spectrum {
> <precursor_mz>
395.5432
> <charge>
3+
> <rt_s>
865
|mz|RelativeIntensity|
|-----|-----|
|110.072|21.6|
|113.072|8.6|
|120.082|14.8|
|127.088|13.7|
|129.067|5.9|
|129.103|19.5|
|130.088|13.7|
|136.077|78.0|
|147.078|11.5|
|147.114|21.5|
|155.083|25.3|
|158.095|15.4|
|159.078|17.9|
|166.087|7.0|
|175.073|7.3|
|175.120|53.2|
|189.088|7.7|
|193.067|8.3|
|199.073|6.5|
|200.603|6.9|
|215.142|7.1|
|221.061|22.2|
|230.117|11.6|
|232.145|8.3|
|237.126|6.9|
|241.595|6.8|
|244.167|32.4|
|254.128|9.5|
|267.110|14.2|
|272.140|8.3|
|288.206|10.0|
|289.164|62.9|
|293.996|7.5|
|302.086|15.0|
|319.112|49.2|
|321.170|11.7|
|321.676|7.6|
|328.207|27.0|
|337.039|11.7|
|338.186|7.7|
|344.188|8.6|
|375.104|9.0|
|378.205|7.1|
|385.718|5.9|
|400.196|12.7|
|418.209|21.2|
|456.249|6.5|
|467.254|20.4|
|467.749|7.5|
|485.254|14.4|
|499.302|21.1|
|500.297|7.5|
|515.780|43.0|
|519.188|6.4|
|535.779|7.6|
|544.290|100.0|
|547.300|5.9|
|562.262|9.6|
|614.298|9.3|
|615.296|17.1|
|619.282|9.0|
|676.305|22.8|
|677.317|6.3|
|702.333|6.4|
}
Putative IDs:
1) PGPYDRPIGGR (confidence 0.99)
Mods: none
Formula: C52H81N17O15
Share of listed intensity explained: 46%
Backbone bonds with an ion: 9 of 10
Protein: Heterogeneous nuclear ribonucleoprotein H3 (HNRNPH3, P31942)
Organism: Homo sapiens
Precursor neutral mass: 1183.608 Da
Order not shown by the fragments: P7-I8
Labelled peaks: {"a2": 127.088, "imm Y": 136.077, "b2": 155.083, "y1-NH3": 158.095, "y1": 175.120, "y2": 232.145, "y3-NH3": 272.140, "y3": 289.164, "y6^2": 328.207, "y9^3": 344.188, "y7^2": 385.718, "y8^2": 467.254, "y5": 499.302, "y9^2": 515.780, "y10-NH3^2": 535.779, "y10^2": 544.290}

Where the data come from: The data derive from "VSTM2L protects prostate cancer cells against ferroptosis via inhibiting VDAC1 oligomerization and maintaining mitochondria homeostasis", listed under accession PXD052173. Biological source: Homo sapiens. Experimental condition: strain: LNCaP; material: cells; health: prostate cancer; genotype: overexpression of 3xFlag-VSTM2L; treatment: anti-Flag pull-down of VSTM2L; extract: anti-Flag immunoprecipitate, gel bands. Cleaved with trypsin. The mass spectrometer used was Q Exactive HF, with HCD as the fragmentation method.